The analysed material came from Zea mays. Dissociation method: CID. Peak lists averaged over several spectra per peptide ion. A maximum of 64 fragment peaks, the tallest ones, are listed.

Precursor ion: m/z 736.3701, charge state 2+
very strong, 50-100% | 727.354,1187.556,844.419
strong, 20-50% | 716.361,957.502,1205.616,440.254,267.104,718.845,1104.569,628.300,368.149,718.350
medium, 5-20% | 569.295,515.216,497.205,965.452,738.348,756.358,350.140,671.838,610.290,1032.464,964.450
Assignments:
727.354 → parent-H2O²⁺
844.419 → y7
716.361 → y6
957.502 → y8
1205.616 → y10
440.254 → y4
267.104 → b2
1104.569 → y9
628.300 → b5
368.149 → b3
569.295 → y5
515.216 → b4
497.205 → b4-H2O
738.348 → b6-H2O
756.358 → b6
350.140 → b3-H2O
671.838 → y11²⁺
610.290 → b5-H2O
1032.464 → b8
What it could be:
  EHTFIQFEPAPR (prob. 99%)
Elemental formula: C68H98N18O19
Calculated monoisotopic mass: 1470.7256 Da
Bonds covered: 8 of 11